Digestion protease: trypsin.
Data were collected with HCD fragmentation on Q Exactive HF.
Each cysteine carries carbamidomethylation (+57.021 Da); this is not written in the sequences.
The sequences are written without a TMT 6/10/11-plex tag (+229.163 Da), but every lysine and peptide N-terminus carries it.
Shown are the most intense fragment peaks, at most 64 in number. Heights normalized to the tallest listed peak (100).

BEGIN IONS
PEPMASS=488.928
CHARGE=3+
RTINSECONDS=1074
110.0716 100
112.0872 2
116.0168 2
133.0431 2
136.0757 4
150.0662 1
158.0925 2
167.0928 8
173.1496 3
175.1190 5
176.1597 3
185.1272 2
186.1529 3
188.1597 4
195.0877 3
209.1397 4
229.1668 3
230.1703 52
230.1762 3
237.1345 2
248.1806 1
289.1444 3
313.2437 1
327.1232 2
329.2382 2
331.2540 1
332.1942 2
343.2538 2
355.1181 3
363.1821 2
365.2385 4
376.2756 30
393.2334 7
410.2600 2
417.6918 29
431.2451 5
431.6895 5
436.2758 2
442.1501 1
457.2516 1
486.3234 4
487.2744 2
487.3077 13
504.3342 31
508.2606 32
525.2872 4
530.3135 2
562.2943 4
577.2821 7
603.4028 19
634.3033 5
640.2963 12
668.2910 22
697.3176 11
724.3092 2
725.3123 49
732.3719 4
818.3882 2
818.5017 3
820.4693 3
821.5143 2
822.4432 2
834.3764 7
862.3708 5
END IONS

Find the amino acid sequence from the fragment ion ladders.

With a charge of 3+, the precursor at m/z 488.928 amounts to 1463.762 Da as a neutral molecule.

Reading from the C-terminal end, the y series starts at water plus a proton (19.018):
y1 376.2756: +357.2578 = K(+229.16)
y2 504.3342: +128.0586 = Q
y3 603.4028: +99.0686 = V
MH+ exceeds the last y ion by 861.37, corresponding to residues not identified by this step

From the N-terminus, the b series, with one proton (1.007) as its origin:
b1 393.2334: +392.2261 = Y with the terminal +229.16
b2 508.2606: +115.0272 = D
b3 668.2910: +160.0304 = C(+57.02)
b4 725.3123: +57.0213 = G
b5 862.3708: +137.0585 = H
From the last b ion to the whole peptide (MH+ - H2O): 584.39 = residues not identified by this step

The assignment is YDCGHVQK, and calculation gives its mass as 1463.760 Da.

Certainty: firm, 99%
What each peak is:
y1: 376.2756
y2: 504.3342
y3: 603.4028
b1: 393.2334
b2: 508.2606
b3: 668.2910
b4: 725.3123
b5: 862.3708
b5++: 431.6895
y2-H2O: 486.3234
y2-NH3: 487.3077
a1: 365.2385
a3: 640.2963
a4: 697.3176
a5: 834.3764
int(GH-CO): 167.0928
int(GH): 195.0877
int(HV-CO): 209.1397
int(HV): 237.1345
int(CGH): 355.1181
imm(H): 110.0716
imm(C(cam)): 133.0431
imm(Y): 136.0757
cleaved tag: 230.1703